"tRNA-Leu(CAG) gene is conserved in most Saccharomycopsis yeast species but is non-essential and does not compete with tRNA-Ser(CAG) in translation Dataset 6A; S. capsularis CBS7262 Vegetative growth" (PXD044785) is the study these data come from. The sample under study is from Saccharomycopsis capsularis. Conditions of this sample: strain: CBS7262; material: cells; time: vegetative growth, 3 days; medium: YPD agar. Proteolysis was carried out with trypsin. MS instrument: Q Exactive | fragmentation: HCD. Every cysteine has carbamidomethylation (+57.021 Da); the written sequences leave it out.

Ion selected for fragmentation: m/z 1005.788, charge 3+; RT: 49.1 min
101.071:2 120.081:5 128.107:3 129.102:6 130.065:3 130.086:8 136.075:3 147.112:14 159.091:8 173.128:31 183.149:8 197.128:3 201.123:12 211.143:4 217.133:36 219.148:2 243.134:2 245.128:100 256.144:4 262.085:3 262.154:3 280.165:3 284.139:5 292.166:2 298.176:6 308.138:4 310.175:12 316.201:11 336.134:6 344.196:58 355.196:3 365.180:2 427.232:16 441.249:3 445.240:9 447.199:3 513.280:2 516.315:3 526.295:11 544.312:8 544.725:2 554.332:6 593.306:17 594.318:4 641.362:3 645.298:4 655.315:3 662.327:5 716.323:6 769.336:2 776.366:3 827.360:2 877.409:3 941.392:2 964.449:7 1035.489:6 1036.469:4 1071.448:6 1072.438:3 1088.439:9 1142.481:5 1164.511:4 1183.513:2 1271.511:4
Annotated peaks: -
Top hit: not identified